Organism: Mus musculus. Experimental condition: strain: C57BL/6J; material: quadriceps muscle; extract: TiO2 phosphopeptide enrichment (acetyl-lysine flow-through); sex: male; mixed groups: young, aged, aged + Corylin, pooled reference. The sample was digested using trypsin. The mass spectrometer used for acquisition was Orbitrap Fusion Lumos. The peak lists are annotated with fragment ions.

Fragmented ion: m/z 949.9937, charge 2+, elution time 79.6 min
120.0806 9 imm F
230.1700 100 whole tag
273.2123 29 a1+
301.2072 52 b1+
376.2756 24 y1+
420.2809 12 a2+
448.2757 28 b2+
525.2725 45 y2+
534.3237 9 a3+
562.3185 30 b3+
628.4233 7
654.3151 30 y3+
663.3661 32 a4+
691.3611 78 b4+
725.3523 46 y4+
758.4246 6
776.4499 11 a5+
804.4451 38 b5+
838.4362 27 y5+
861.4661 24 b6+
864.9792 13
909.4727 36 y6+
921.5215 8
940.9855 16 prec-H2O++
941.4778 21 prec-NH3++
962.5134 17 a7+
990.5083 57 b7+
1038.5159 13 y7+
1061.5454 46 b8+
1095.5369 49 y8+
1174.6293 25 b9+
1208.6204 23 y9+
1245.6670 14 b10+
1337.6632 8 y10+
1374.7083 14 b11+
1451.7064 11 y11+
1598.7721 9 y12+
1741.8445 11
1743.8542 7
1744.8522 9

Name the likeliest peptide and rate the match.
[+229.1629]-AFNELGEALAEC[+45.9877]K[+229.1629] - confident

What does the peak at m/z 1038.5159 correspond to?
Identity of m/z 1038.5159: y7+ - the last 7 residues (EALAECK), charge 1+.

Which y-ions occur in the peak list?
y1, y2, y3, y4, y5, y6, y7, y8, y9, y10, y11 and y12.

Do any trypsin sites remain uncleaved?
No.